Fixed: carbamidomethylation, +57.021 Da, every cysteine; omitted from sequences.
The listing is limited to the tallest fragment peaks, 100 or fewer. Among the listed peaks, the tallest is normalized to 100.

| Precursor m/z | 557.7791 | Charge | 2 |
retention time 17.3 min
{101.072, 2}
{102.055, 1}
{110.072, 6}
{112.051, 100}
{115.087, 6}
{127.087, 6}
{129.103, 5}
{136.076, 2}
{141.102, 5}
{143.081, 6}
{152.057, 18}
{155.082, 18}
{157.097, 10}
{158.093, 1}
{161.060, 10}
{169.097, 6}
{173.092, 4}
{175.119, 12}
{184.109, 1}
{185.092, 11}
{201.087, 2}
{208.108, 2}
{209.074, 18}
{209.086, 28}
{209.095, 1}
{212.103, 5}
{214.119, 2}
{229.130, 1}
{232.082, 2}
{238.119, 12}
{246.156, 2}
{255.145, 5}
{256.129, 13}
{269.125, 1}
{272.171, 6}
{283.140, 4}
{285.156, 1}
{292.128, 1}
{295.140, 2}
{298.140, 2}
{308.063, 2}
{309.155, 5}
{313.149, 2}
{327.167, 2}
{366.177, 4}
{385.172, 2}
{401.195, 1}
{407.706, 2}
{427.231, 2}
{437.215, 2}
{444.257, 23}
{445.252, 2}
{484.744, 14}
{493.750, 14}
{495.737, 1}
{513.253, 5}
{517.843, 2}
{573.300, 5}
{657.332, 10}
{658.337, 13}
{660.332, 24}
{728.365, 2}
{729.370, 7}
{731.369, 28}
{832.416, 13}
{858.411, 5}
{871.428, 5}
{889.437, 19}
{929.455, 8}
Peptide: AGPGTASEPTAR, 99%
Share of listed intensity explained: 40% | Bonds covered: 9 of 11 | Precursor neutral mass: 1113.544 Da | Residues whose order the peaks leave open: A1-G2, P9-T10
Fragment ions:
* 101.07 = a(2)
* 102.06 = imm. E
* 158.09 = y(1)-NH3
* 175.12 = y(1)
* 208.11 = b(3)-H2O
* 212.10 = int. GPG
* 229.13 = y(2)-NH3
* 238.12 = int. PGT-H2O
* 246.16 = y(2)
* 255.15 = a(4)
* 256.13 = int. PGT
* 283.14 = b(4)
* 313.15 = int. GPGT
* 327.17 = int. PGTA
* 366.18 = b(5)-H2O
* 385.17 = int. ASEP
* 407.71 = y(8)-H2O++
* 427.23 = y(4)-NH3
* 437.22 = b(6)-H2O
* 444.26 = y(4)
* 484.74 = y(10)-H2O++
* 493.75 = y(10)++
* 513.25 = y(11)-H2O++
* 573.30 = y(5)
* 660.33 = y(6)
* 731.37 = y(7)
* 832.42 = y(8)
* 871.43 = y(9)-H2O
* 889.44 = y(9)

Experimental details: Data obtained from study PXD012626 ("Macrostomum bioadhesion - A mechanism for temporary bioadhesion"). Sample origin: Macrostomum lignano. Conditions of this sample: strain: DV1; material: tail tissue; extract: deglycosylated. For digestion, trypsin was used. Recorded with HCD fragmentation (instrument: Q Exactive).